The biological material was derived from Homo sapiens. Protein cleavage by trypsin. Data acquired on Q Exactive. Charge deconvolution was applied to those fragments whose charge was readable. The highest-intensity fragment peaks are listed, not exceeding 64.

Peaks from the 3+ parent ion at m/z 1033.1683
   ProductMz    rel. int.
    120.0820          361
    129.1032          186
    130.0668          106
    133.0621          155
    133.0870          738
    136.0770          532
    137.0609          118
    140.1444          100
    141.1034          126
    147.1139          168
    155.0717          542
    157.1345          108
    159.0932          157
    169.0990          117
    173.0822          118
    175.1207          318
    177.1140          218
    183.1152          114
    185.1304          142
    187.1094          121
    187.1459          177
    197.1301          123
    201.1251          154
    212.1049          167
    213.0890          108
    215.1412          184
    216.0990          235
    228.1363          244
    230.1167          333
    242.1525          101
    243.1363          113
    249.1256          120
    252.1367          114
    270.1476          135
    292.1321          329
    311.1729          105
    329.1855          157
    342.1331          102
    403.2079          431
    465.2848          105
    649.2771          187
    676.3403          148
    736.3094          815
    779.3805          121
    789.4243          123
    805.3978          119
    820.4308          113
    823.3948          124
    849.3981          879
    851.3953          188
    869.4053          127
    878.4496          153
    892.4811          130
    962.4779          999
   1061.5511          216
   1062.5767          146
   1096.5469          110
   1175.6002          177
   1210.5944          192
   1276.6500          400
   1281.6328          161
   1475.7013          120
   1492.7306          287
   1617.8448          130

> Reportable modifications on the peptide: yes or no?
No, none to report.

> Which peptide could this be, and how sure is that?
ALYQAELSQMQTQISETNVILSMDNNR
Posterior probability: 99%
Other candidates: n/a

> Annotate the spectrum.
136.0770: Y immonium, 157.1345: a2, 175.1207: y1, 183.1152: int. LS-H2O, 185.1304: b2, 201.1251: int. LS, 212.1049: int. QT-H2O, 215.1412: int. EL-CO, 216.0990: int. SQ, 230.1167: int. QT, 242.1525: int. QI, 243.1363: int. EL, 292.1321: int. YQ, 311.1729: int. LSQ-H2O, 329.1855: int. LSQ, 403.2079: y3, 649.2771: y5, 676.3403: b6, 736.3094: y6, 789.4243: b7, 849.3981: y7, 962.4779: y8, 1061.5511: y9, 1175.6002: y10, 1276.6500: y11, 1475.7013: b13-NH3, 1492.7306: b13

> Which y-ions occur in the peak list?
y1, y3, y5, y6, y7, y8, y9, y10 and y11.

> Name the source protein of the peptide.
Keratin, type II cytoskeletal 1 (KRT1, P04264), residues 317 to 343.